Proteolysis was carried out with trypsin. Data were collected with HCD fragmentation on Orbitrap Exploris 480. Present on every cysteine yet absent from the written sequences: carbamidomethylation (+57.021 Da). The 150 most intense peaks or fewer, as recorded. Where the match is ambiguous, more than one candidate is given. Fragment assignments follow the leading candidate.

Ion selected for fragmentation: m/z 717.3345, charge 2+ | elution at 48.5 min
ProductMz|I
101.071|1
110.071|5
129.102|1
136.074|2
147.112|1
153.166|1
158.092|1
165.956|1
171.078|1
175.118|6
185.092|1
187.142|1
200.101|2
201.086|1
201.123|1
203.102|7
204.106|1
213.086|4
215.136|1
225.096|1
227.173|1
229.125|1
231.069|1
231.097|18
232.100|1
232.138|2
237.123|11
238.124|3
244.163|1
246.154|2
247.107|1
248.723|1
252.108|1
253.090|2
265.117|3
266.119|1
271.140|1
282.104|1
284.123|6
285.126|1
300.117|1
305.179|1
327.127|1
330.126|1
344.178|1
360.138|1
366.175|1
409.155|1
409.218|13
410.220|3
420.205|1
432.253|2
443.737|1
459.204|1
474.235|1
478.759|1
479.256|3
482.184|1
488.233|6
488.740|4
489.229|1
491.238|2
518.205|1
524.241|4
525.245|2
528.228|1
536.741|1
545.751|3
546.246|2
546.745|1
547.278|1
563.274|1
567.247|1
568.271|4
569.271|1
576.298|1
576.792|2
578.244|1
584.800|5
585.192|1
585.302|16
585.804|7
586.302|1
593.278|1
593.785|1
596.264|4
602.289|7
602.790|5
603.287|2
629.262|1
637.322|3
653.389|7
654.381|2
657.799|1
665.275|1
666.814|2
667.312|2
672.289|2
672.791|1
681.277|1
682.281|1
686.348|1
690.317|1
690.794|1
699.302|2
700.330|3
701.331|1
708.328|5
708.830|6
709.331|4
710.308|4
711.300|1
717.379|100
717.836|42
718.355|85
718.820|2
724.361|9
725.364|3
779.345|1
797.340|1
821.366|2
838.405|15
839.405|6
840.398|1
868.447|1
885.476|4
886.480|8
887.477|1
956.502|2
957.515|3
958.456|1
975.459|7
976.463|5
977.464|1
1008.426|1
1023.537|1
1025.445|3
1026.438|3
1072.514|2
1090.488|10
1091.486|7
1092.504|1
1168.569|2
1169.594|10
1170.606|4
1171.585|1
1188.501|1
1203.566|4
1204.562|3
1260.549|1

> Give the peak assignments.
175.12 (y1 +R) | 246.15 (y2 +A) | 409.22 (y3 +Y) | 524.24 (y4 +D) | 637.32 (y5 +I) | 724.36 (y6 +S) | 838.41 (y7 +N) | 975.46 (y8 +H) | 488.23 (y8^2) | 1090.49 (y9 +D) | 545.75 (y9^2) | 1203.57 (y10 +I) | 602.29 (y10^2) | 666.81 (y11^2 +E) | 231.10 (b2 +TE) | 344.18 (b3 +I) | 459.20 (b4 +D) | 596.26 (b5 +H) | 710.31 (b6 +N) | 797.34 (b7 +S) | 1025.45 (b9 +ID) | 1188.50 (b10 +Y) | 158.09 (y1-17) | 229.13 (y2-17) | 821.37 (y7-17) | 536.74 (y9-18^2) | 593.28 (y10-18^2) | 657.80 (y11-18^2) | 213.09 (b2-18) | 578.24 (b5-18) | 779.35 (b7-18) | 1008.43 (b9-17) | 203.10 (a2) | 568.27 (a5) | 708.33 (precursor-18^2) | 708.83 (precursor-17^2) | 201.12 (internal-SI) | 225.10 (internal-DH-28) | 252.11 (internal-HN) | 253.09 (internal-DH) | 366.18 (internal-IDH) | 110.07 (immonium H) | 136.07 (immonium Y) | 204.11 (a2 M+1) | 232.10 (b2 M+1) | 410.22 (y3 M+1) | 525.25 (y4 M+1) | 569.27 (a5 M+1) | 593.79 (y10-18^2 M+1) | 602.79 (y10^2 M+1) | 603.29 (y10^2 M+2) | 667.31 (y11^2 M+1) | 709.33 (precursor-17^2 M+1) | 725.36 (y6 M+1) | 839.41 (y7 M+1) | 976.46 (y8 M+1) | 977.46 (y8 M+2) | 1091.49 (y9 M+1) | 1204.56 (y10 M+1)

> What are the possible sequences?
TEIDHNSIDYAR
Probability: 99%

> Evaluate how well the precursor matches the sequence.
Computed m/z 717.3364, giving -2.7 ppm error.